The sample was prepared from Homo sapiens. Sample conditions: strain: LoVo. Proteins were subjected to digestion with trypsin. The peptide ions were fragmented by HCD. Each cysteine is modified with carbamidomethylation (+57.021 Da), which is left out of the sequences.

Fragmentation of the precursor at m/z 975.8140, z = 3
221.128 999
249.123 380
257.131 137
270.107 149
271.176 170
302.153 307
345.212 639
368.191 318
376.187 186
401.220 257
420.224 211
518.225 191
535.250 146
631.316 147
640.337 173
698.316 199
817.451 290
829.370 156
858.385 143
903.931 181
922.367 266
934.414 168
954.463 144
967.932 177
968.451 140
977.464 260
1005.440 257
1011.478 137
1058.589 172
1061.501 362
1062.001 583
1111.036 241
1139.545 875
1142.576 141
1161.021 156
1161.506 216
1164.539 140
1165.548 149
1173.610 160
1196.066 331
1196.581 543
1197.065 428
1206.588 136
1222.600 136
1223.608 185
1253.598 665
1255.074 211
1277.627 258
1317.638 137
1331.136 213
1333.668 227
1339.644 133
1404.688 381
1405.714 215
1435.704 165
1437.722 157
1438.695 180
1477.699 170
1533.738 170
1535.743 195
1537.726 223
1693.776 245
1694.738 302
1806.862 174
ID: [Carbamyl]-TFKDLGVTDVLCEACDQLGWTKPTK
Estimated probability: 90%
Alternatives: TFK[Carbamyl]DLGVTDVLCEACDQLGWTKPTK (5%)
The fragments leave the site open.
Modifications: carbamylation on the N-terminus
Elemental formula: C127H201N33O42S2
Theoretical neutral mass: 2924.4048 Da
Precursor error: +5.2 ppm
Matched intensity: 43%
Protein: Probable ATP-dependent RNA helicase DDX47 (DDX47, Q9H0S4)
Protein positions: 25-49
Taxon: Homo sapiens
Precursor neutral mass: 2924.420 Da
Fragment ions under the best match: y20++ at 1139.545, y22++ at 1253.598, y3 at 345.212, y18++ 13C at 1062.001, y12 at 1404.688, y18++ at 1061.501, y21++ at 1196.066, y7 at 817.451, y14 at 1693.776, y19++ at 1111.036, y11 at 1333.668, b23-NH3++ at 1331.136, b3 at 420.224, b4-NH3 at 518.225, y15++ at 903.931, y15 at 1806.862, y9 at 1058.589, y13 at 1533.738, b16++ at 934.414, y10 at 1173.610, b5-NH3 at 631.316, b4 at 535.250, y23++ at 1317.638, b23++ at 1339.644